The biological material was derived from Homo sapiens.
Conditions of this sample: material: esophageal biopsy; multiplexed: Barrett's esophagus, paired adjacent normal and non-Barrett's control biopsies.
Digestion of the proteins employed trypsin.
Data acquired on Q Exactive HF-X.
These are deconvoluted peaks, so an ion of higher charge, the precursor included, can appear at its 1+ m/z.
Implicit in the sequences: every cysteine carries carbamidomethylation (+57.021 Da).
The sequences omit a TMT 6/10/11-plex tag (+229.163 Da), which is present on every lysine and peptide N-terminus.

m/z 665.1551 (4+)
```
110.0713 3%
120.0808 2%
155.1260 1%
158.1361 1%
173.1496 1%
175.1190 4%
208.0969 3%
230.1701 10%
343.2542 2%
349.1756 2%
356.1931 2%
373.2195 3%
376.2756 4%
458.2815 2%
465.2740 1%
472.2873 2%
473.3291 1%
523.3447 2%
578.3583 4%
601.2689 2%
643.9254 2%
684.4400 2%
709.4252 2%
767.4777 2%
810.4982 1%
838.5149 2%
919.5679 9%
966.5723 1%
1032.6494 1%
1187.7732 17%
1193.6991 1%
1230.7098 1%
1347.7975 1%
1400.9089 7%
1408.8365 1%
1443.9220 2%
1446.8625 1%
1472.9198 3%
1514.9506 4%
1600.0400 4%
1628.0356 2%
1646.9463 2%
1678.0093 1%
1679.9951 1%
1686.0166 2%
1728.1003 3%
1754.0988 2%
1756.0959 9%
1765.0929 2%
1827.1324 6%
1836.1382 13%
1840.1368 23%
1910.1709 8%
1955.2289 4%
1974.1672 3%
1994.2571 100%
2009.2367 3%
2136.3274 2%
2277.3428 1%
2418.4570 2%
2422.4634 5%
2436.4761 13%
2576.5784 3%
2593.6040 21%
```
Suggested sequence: LDLKKDNIQAM[Oxidation]VIVPTR
Reliability: fairly high
Other possibilities: none
Mods: oxidation on M11
Calculated monoisotopic mass: 2656.5918 Da
Precursor mass error: -0.2 ppm
Protein: Probable ATP-dependent RNA helicase DDX6 (DDX6, P26196)
Position in protein: 158-174
Taxon: Homo sapiens
Neutral mass: 2656.591 Da
Order taken from the database: L3-D6, V12-I13, P15-T16
Fragment matches: 175.12 y1+, 230.17 cleaved tag, 343.25 b1+, 356.19 y3-NH3+, 373.22 y3+, 458.28 b2+, 472.29 y4+, 684.44 y6+, 767.48 y7-CH4SO+, 838.51 y8-CH4SO+, 966.57 y9-CH4SO+, 1193.70 y11-CH4SO+, 1400.91 b6+, 1514.95 b7+, 1600.04 a8+, 1628.04 b8+, 1728.10 a9+, 1756.10 b9+, 1827.13 b10+, 1910.17 b11-CH4SO+, 1974.17 b11+, 2009.24 b12-CH4SO+, 2136.33 y15-CH4SO+